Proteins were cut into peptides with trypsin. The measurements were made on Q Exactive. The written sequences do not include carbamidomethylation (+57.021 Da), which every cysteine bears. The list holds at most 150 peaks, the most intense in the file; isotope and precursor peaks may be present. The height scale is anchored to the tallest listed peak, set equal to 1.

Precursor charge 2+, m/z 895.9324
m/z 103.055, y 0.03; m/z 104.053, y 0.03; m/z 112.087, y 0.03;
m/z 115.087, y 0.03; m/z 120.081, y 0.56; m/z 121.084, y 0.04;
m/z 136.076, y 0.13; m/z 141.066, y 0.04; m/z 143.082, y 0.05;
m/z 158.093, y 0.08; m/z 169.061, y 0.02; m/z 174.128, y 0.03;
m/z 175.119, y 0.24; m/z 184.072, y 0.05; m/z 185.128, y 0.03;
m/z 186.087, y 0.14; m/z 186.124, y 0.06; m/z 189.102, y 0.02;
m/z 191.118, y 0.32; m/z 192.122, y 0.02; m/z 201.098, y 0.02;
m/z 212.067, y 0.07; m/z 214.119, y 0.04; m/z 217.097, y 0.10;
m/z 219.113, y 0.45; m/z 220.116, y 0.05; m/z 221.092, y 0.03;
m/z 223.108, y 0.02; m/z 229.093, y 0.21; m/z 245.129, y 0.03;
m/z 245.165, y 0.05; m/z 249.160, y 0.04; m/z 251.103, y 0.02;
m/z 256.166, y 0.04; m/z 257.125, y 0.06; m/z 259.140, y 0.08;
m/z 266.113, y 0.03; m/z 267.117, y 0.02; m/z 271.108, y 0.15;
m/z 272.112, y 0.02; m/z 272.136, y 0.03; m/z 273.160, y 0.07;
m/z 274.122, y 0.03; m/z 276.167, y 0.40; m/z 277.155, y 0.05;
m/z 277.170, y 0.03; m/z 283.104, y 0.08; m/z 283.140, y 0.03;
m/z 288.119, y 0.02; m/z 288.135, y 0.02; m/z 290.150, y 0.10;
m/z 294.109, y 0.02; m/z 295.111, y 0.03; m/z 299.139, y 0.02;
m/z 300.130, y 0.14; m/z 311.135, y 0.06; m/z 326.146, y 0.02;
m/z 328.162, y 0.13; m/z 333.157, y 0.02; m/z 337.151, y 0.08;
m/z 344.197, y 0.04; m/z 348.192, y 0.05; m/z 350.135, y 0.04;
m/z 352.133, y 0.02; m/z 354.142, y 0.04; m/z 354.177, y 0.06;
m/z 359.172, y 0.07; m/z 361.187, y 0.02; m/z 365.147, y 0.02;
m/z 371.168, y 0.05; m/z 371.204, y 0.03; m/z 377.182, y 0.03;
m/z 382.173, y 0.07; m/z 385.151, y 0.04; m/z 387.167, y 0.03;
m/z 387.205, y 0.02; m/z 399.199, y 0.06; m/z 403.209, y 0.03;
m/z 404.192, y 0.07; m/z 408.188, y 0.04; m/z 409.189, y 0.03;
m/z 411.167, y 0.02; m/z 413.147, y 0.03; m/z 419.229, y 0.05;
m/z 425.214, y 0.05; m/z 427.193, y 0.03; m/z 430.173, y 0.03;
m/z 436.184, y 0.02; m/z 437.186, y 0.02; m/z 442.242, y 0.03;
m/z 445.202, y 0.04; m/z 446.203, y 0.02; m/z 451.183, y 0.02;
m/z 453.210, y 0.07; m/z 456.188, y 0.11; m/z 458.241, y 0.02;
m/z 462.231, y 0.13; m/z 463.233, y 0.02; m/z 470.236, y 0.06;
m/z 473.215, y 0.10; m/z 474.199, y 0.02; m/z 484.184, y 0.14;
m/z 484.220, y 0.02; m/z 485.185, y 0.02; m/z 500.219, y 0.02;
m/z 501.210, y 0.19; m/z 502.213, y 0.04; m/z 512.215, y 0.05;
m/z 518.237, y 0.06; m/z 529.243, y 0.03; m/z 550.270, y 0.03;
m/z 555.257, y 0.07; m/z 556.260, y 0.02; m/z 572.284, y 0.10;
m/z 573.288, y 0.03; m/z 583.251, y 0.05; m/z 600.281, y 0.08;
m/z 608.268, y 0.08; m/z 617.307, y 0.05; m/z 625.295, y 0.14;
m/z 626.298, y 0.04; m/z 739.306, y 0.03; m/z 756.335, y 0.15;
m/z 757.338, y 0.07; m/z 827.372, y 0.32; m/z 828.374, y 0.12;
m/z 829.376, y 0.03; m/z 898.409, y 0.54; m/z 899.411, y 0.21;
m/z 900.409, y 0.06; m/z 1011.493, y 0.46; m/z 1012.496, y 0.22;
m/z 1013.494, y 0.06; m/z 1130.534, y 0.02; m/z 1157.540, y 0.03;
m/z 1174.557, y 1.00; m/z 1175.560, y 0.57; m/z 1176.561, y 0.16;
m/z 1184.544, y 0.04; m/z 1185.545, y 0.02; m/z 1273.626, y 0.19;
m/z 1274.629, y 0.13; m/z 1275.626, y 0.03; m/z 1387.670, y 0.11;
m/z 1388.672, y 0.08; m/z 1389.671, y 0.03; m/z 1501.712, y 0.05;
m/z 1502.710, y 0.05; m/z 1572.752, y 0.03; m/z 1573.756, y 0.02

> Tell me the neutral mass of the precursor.
(m/z − 1.00728) × 2 = 1789.850 Da.

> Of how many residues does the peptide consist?
The peptide is 16 residues long.

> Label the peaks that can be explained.
175.119 y1, 276.167 y2, 462.231 y4, 625.295 y5, 756.335 y6, 827.372 y7, 898.409 y8, 1011.493 y9, 1174.557 y10, 1273.626 y11, 1387.670 y12, 1501.712 y13, 1572.752 y14, 219.113 b2, 290.150 b3, 404.192 b4, 518.237 b5, 617.307 b6, 158.093 y1-NH3, 259.140 y2-NH3, 445.202 y4-NH3, 608.268 y5-NH3, 739.306 y6-NH3, 1157.540 y10-NH3, 272.136 b3-H2O, 387.167 b4-NH3, 501.210 b5-NH3, 600.281 b6-NH3, 191.118 a2, 115.087 internal AA-CO, 143.082 internal AA, 185.128 internal LA, 186.087 internal AN, 186.124 internal NV-CO, 201.098 internal NN-CO, 214.119 internal NV, 221.092 internal YG, 229.093 internal NN, 249.160 internal YL-CO, 256.166 internal LAA, 257.125 internal AAN, 267.117 internal MY-CO, 274.122 internal AAM, 277.155 internal YL, 288.119 internal GET, 295.111 internal MY, 300.130 internal ANN, 328.162 internal NNV, 348.192 internal YLA, 350.135 internal YGE, 352.133 internal MYG, 371.168 internal AANN, 377.182 internal NVY, 387.205 internal LAAM, 399.199 internal ANNV, 419.229 internal YLAA, 437.186 internal AAMY, 451.183 internal YGET, 104.053 immonium M, 112.087 immonium R-NH3, 120.081 immonium F, 136.076 immonium Y, 121.084 immonium F iso1, 192.122 a2 iso1, 220.116 b2 iso1, 277.170 y2 iso1, 446.203 y4-NH3 iso1, 463.233 y4 iso1, 502.213 b5-NH3 iso1, 626.298 y5 iso1, 757.338 y6 iso1, 828.374 y7 iso1, 829.376 y7 iso2, 899.411 y8 iso1, 900.409 y8 iso2, 1012.496 y9 iso1, 1013.494 y9 iso2, 1175.560 y10 iso1, 1176.561 y10 iso2, 1274.629 y11 iso1, 1275.626 y11 iso2, 1388.672 y12 iso1, 1389.671 y12 iso2, 1502.710 y13 iso1, 1573.756 y14 iso1

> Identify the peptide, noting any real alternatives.
FAANNVYLAAMYGETR
Confidence: confident, 99%
Next best: n/a

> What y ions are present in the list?
y1, y2, y4, y5, y6, y7, y8, y9, y10, y11, y12, y13 and y14.

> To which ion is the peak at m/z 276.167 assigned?
m/z 276.167 is due to y2, that is, the last 2 residues (TR), charge 1+.

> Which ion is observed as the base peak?
The peak at m/z 1174.557 is assigned to y10, which represents the last 10 residues (YLAAMYGETR), charge 1+.

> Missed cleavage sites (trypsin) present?
No missed sites.